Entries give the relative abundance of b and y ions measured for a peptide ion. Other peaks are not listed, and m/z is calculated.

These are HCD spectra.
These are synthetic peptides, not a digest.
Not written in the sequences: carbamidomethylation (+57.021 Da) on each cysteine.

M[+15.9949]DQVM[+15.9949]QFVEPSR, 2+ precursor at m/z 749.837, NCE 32
mz 359.204 | intensity 100 | annotation y3
mz 488.246 | intensity 54 | annotation y4
mz 391.128 | intensity 47 | annotation b3
mz 1009.477 | intensity 35 | annotation y8
mz 734.383 | intensity 34 | annotation y6
mz 587.315 | intensity 32 | annotation y5
mz 862.442 | intensity 32 | annotation y7
mz 263.070 | intensity 18 | annotation b2
mz 490.197 | intensity 18 | annotation b4
mz 1108.546 | intensity 15 | annotation y9
mz 175.119 | intensity 10 | annotation y1
mz 637.232 | intensity 5 | annotation b5
mz 262.151 | intensity 4 | annotation y2
mz 912.359 | intensity 4 | annotation b7
mz 765.291 | intensity 3 | annotation b6
mz 1236.604 | intensity 3 | annotation y10
mz 1351.631 | intensity 3 | annotation y11
mz 505.242 | intensity 2 | annotation y8 2+
mz 1011.427 | intensity 2 | annotation b8

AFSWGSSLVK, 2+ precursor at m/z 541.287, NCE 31
mz 863.462 | intensity 100 | annotation y8
mz 590.351 | intensity 71 | annotation y6
mz 219.113 | intensity 40 | annotation b2
mz 776.430 | intensity 39 | annotation y7
mz 306.145 | intensity 11 | annotation b3
mz 147.113 | intensity 9 | annotation y1
mz 246.181 | intensity 8 | annotation y2
mz 533.329 | intensity 8 | annotation y5
mz 446.297 | intensity 5 | annotation y4
mz 359.265 | intensity 4 | annotation y3
mz 388.719 | intensity 3 | annotation y7 2+
mz 432.235 | intensity 2 | annotation y8 2+
mz 1010.531 | intensity 2 | annotation y9

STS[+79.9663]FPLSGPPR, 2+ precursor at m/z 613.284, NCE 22
mz 723.415 | intensity 100 | annotation y7
mz 426.246 | intensity 25 | annotation y4
mz 513.278 | intensity 20 | annotation y5
mz 362.211 | intensity 14 | annotation y7 2+
mz 189.087 | intensity 13 | annotation b2
mz 369.224 | intensity 13 | annotation y3
mz 870.483 | intensity 11 | annotation y8
mz 1037.482 | intensity 10 | annotation y9
mz 356.085 | intensity 8 | annotation b3
mz 626.362 | intensity 6 | annotation y6
mz 435.745 | intensity 4 | annotation y8 2+
mz 503.154 | intensity 3 | annotation b4
mz 175.119 | intensity 2 | annotation y1
mz 713.291 | intensity 2 | annotation b6

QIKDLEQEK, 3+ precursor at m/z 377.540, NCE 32
mz 147.113 | intensity 100 | annotation y1
mz 533.257 | intensity 62 | annotation y4
mz 276.155 | intensity 54 | annotation y2
mz 761.368 | intensity 38 | annotation y6
mz 404.214 | intensity 35 | annotation y3
mz 646.341 | intensity 27 | annotation y5
mz 445.235 | intensity 16 | annotation y7 2+
mz 889.463 | intensity 8 | annotation y7
mz 242.150 | intensity 5 | annotation b2
mz 485.272 | intensity 5 | annotation b4
mz 492.753 | intensity 3 | annotation b8 2+
mz 727.398 | intensity 3 | annotation b6

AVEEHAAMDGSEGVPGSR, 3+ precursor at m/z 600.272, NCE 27
mz 416.225 | intensity 100 | annotation y4
mz 572.315 | intensity 38 | annotation y6
mz 208.616 | intensity 28 | annotation y4 2+
mz 1284.516 | intensity 15 | annotation b13
mz 642.762 | intensity 12 | annotation b13 2+
mz 1011.420 | intensity 10 | annotation b10
mz 701.358 | intensity 8 | annotation y7
mz 708.331 | intensity 7 | annotation b7
mz 839.372 | intensity 7 | annotation b8
mz 515.294 | intensity 5 | annotation y5
mz 954.399 | intensity 5 | annotation b9
mz 1098.452 | intensity 5 | annotation b11
mz 171.113 | intensity 4 | annotation b2
mz 319.172 | intensity 4 | annotation y3
mz 960.438 | intensity 4 | annotation y10
mz 175.119 | intensity 3 | annotation y1
mz 845.411 | intensity 3 | annotation y9
mz 1227.495 | intensity 3 | annotation b12
mz 1383.584 | intensity 3 | annotation b14
mz 477.703 | intensity 2 | annotation b9 2+

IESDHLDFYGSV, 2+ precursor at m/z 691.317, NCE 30
mz 205.118 | intensity 100 | annotation y2
mz 957.431 | intensity 75 | annotation b8
mz 118.086 | intensity 58 | annotation y1
mz 810.363 | intensity 45 | annotation b7
mz 1177.516 | intensity 41 | annotation b10
mz 1120.495 | intensity 36 | annotation b9
mz 243.134 | intensity 29 | annotation b2
mz 695.336 | intensity 27 | annotation b6
mz 582.252 | intensity 23 | annotation b5
mz 262.140 | intensity 17 | annotation y3
mz 1264.548 | intensity 15 | annotation b11
mz 1139.500 | intensity 11 | annotation y10
mz 479.219 | intensity 7 | annotation b8 2+
mz 425.203 | intensity 6 | annotation y4
mz 445.193 | intensity 5 | annotation b4
mz 687.298 | intensity 5 | annotation y6

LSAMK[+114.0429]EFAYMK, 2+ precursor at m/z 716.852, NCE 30
mz 788.365 | intensity 100 | annotation y6
mz 1030.503 | intensity 98 | annotation y7
mz 147.113 | intensity 68 | annotation y1
mz 616.794 | intensity 65 | annotation y9 2+
mz 581.275 | intensity 64 | annotation y8 2+
mz 659.322 | intensity 54 | annotation y5
mz 278.153 | intensity 53 | annotation y2
mz 660.310 | intensity 51 | annotation y10 2+
mz 1161.543 | intensity 47 | annotation y8
mz 1232.580 | intensity 45 | annotation y9
mz 515.755 | intensity 39 | annotation y7 2+
mz 272.160 | intensity 36 | annotation b3
mz 441.217 | intensity 36 | annotation y3
mz 1155.550 | intensity 33 | annotation b9
mz 201.123 | intensity 31 | annotation b2
mz 512.254 | intensity 30 | annotation y4
mz 1319.612 | intensity 16 | annotation y10

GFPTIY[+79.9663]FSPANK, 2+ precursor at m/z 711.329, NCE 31
mz 609.284 | intensity 100 | annotation y10 2+
mz 906.380 | intensity 26 | annotation b7
mz 429.246 | intensity 24 | annotation y4
mz 1019.460 | intensity 18 | annotation y8
mz 1120.507 | intensity 14 | annotation y9
mz 663.346 | intensity 13 | annotation y6
mz 516.282 | intensity 10 | annotation b5
mz 261.156 | intensity 9 | annotation y2
mz 1217.560 | intensity 8 | annotation y10
mz 510.234 | intensity 6 | annotation y8 2+
mz 560.757 | intensity 6 | annotation y9 2+
mz 147.113 | intensity 5 | annotation y1
mz 205.097 | intensity 3 | annotation b2
mz 332.193 | intensity 2 | annotation y3
mz 403.198 | intensity 2 | annotation b4
mz 302.150 | intensity 1 | annotation b3